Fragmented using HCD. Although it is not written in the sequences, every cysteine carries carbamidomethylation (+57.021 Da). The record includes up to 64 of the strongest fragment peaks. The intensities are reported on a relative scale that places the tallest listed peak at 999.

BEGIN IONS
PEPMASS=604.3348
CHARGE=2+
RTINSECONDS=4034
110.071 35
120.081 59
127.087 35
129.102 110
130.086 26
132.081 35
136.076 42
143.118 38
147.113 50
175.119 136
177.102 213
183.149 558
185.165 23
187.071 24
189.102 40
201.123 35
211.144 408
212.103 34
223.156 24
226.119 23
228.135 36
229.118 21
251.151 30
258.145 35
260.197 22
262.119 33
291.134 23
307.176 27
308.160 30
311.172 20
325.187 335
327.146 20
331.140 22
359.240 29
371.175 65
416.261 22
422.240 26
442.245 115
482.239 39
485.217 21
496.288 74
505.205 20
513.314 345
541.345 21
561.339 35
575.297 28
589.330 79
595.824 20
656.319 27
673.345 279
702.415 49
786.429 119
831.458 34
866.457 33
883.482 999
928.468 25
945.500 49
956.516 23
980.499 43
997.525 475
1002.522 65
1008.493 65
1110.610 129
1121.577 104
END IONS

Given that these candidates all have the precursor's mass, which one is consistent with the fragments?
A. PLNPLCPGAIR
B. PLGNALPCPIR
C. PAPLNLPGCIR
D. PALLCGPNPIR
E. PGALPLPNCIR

Chosen: A (PLNPLCPGAIR). A count of matched b and y ions gives 13 for A, 4 for B, 2 for C, 2 for D and 3 for E.

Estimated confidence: confident
Interpreted peaks:
175.119 → y1
183.149 → a2
211.144 → b2
212.103 → NP internal
226.119 → PGA internal
228.135 → LN internal
307.176 → b3-18
308.160 → b3-17
325.187 → b3
359.240 → y3
371.175 → PLC internal
416.261 → y4
422.240 → b4
442.245 → y8^2
485.217 → NPLC internal
496.288 → y5-17
513.314 → y5
595.824 → prec-17^2
656.319 → y6-17
673.345 → y6
786.429 → y7
866.457 → y8-17
883.482 → y8
980.499 → y9-17
997.525 → y9
1110.610 → y10